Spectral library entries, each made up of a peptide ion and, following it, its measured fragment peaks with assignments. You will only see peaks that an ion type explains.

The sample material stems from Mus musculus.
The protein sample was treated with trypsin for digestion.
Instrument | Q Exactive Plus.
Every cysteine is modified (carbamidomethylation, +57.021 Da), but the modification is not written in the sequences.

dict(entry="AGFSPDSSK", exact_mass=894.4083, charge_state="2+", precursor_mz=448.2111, data={70.0657: (568, "P immonium"), 84.0811: (290, "K-NH3 immonium"), 88.0396: (80, "D immonium"), 101.0711: (213, "a2"), 120.0807: (999, "F immonium"), 129.0656: (175, "b2"), 129.1021: (447, "y1-H2O"), 130.0858: (77, "y1-NH3"), 147.1125: (188, "y1"), 216.1341: (30, "y2-H2O"), 217.1178: (31, "y2-NH3"), 234.1450: (65, "y2"), 267.1315: (102, "y5(2+)"), 276.1335: (35, "b3"), 300.1190: (27, "internal SPD"), 301.6414: (35, "y6-H2O(2+)"), 321.1764: (191, "y3"), 436.2014: (34, "y4"), 533.2556: (469, "y5"), 602.2796: (34, "y6-H2O"), 620.2847: (282, "y6"), 767.3552: (35, "y7"), 824.3735: (58, "y8")})
Confidence: very high, 99%

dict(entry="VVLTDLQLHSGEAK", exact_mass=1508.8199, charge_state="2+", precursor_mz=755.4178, data={110.0712: (126, "H immonium"), 129.1021: (125, "y1-H2O"), 130.0866: (85, "y1-NH3"), 147.1124: (147, "y1"), 171.1487: (999, "a2"), 185.1641: (64, "internal VL-CO"), 187.1434: (54, "internal LT-CO"), 197.1279: (60, "internal LT-H2O"), 199.1435: (929, "b2"), 201.1222: (27, "y2-NH3"), 213.1592: (73, "internal VL"), 215.1385: (128, "internal LT"), 217.0817: (25, "internal TD"), 218.1487: (217, "y2"), 225.0973: (22, "internal HS"), 229.1171: (25, "internal DL"), 242.1487: (85, "internal LQ"), 251.1496: (64, "internal LH"), 312.2258: (101, "b3"), 329.1818: (23, "y3-H2O"), 330.1642: (169, "y3-NH3"), 357.1770: (28, "internal DLQ"), 404.2152: (88, "y4"), 411.1605: (42, "internal HSGE"), 413.2735: (43, "b4"), 429.2339: (52, "internal VLTD"), 458.2250: (22, "internal TDLQ"), 491.2442: (310, "y5"), 491.7699: (48, "y9(2+)"), 528.2996: (53, "b5"), 549.2809: (42, "y10(2+)"), 590.7969: (26, "y11-H2O(2+)"), 599.8050: (189, "y11(2+)"), 610.2910: (58, "y6-H2O"), 628.3036: (491, "y6"), 647.3405: (93, "y12-H2O(2+)"), 656.3461: (237, "y12(2+)"), 705.8796: (56, "y13(2+)"), 741.3870: (340, "y7"), 851.4246: (274, "y8-H2O"), 869.4435: (210, "y8"), 964.5146: (125, "y9-H2O"), 982.5322: (267, "y9"), 1019.5917: (21, "b9"), 1079.5458: (27, "y10-H2O"), 1097.5546: (376, "y10"), 1180.5912: (62, "y11-H2O"), 1198.6044: (533, "y11"), 1311.6855: (466, "y12")})
Confidence: very high, 99%

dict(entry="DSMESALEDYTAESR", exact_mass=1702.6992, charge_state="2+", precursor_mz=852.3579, data={136.0756: (124, "Y immonium"), 159.0767: (65, "internal SA"), 175.1186: (289, "y1"), 203.0660: (155, "b2"), 261.0896: (280, "internal ME"), 262.1504: (359, "y2"), 302.1357: (101, "internal TAE"), 306.1142: (73, "a3"), 316.0959: (325, "b3-H2O"), 348.1200: (72, "internal SME"), 462.2320: (97, "y4"), 563.2834: (141, "y5"), 726.3423: (565, "y6"), 841.3701: (619, "y7"), 952.4025: (97, "y8-H2O"), 970.4085: (957, "y8"), 1083.4965: (999, "y9"), 1154.5243: (488, "y10"), 1241.5596: (866, "y11"), 1370.6123: (279, "y12")})
Confidence: very high, 99%

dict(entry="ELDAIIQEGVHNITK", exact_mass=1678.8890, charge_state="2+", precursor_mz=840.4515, data={129.1019: (172, "y1-H2O"), 130.0860: (192, "y1-NH3"), 147.1124: (386, "y1"), 157.0967: (163, "internal GV"), 215.1387: (363, "a2"), 225.1220: (322, "b2-H2O"), 242.1478: (122, "internal IQ"), 243.1332: (87, "b2"), 248.1607: (202, "y2"), 300.1540: (114, "internal LDA"), 340.1477: (690, "b3-H2O"), 358.1607: (466, "b3"), 411.1890: (481, "b4-H2O"), 429.1980: (814, "b4"), 475.2852: (126, "y4"), 514.2877: (151, "a5"), 542.2807: (382, "b5"), 612.3452: (223, "y5"), 768.4360: (358, "y7"), 897.4724: (212, "y8"), 1007.5253: (127, "y9-H2O"), 1008.5117: (467, "y9-NH3"), 1025.5343: (337, "y9"), 1138.6094: (999, "y10"), 1251.7037: (164, "y11")})
Confidence: very high, 99%

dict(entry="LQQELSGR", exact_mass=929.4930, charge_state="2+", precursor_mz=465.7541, data={84.0448: (119, "E-H2O immonium"), 86.0967: (999, "L/I immonium"), 101.0712: (66, "Q immonium"), 102.0551: (70, "E immonium"), 112.0869: (31, "R-NH3 immonium"), 158.0918: (31, "y1-NH3"), 175.1185: (131, "y1"), 214.1536: (15, "a2"), 215.1147: (10, "y2-NH3"), 225.1227: (88, "b2-NH3"), 232.1391: (59, "y2"), 242.1489: (145, "b2"), 302.1435: (19, "y3-NH3"), 319.1712: (117, "y3"), 336.1760: (52, "y6-H2O(2+)"), 400.2060: (164, "y7-H2O(2+)"), 432.2554: (137, "y4"), 543.2857: (20, "y5-H2O"), 561.2973: (114, "y5"), 671.3453: (56, "y6-H2O"), 672.3289: (75, "y6-NH3"), 689.3554: (393, "y6"), 800.3888: (77, "y7-NH3"), 817.4097: (25, "y7")})
Confidence: very high, 99%